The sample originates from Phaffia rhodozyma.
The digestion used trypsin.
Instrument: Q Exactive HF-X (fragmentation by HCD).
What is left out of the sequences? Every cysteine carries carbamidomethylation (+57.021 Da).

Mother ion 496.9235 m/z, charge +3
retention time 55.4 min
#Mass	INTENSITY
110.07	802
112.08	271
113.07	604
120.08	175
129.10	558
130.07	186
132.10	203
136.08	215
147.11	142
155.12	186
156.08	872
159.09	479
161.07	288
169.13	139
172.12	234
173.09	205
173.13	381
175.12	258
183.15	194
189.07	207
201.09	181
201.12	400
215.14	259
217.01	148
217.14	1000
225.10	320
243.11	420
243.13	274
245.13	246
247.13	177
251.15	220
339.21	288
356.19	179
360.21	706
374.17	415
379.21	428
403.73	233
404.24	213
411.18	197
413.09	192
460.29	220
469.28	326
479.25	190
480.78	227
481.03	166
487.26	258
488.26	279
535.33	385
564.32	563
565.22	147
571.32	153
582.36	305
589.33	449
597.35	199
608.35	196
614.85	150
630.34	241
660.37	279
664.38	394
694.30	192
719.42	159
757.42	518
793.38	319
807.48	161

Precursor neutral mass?
A neutral mass of 1487.749 Da follows from (m/z − 1.00728) × 3.

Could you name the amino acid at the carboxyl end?
The residue is lysine (K).

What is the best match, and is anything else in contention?
* MIEIMNPAEK(+114.04)AK (0.98)

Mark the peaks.
129.10 -> y1-H2O | 147.11 -> y1 | 201.12 -> y2-NH3 | 217.14 -> a2 | 245.13 -> b2 | 374.17 -> b3 | 379.21 -> y6(2+) | 460.29 -> y3 | 487.26 -> b4 | 571.32 -> y4-H2O | 589.33 -> y4 | 660.37 -> y5 | 757.42 -> y6

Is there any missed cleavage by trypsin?
None present.

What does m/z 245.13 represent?
The signal at m/z 245.13 is annotated b2: the first 2 residues (MI), charge 1+.